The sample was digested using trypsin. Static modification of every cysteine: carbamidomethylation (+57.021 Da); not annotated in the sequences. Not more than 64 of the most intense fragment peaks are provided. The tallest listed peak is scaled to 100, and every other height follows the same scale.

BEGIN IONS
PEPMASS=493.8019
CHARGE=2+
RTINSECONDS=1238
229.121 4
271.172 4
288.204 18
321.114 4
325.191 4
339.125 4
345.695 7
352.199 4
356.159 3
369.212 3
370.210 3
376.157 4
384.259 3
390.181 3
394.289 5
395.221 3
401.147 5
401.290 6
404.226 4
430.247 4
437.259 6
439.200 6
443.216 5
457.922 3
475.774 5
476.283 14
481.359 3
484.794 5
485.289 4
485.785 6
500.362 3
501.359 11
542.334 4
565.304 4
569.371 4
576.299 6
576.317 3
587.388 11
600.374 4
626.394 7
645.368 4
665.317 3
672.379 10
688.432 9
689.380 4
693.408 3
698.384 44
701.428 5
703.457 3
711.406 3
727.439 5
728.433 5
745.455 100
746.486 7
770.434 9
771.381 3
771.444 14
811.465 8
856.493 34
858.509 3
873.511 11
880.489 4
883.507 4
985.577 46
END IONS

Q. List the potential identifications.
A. LQGTSVLLR (0.99)

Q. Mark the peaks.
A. a3 at 271.17, y2 at 288.20, y3-NH3 at 384.26, y3 at 401.29, y8++ at 437.26, prec-H2O++ at 484.79, prec-NH3++ at 485.29, y4 at 500.36, y5-H2O at 569.37, y5 at 587.39, y6 at 688.43, y7-H2O at 727.44, y7-NH3 at 728.43, y7 at 745.46, y8-NH3 at 856.49, y8 at 873.51

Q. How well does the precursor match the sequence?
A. Computed m/z 493.8033, giving -2.8 ppm error.

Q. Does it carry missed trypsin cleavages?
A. Zero missed sites.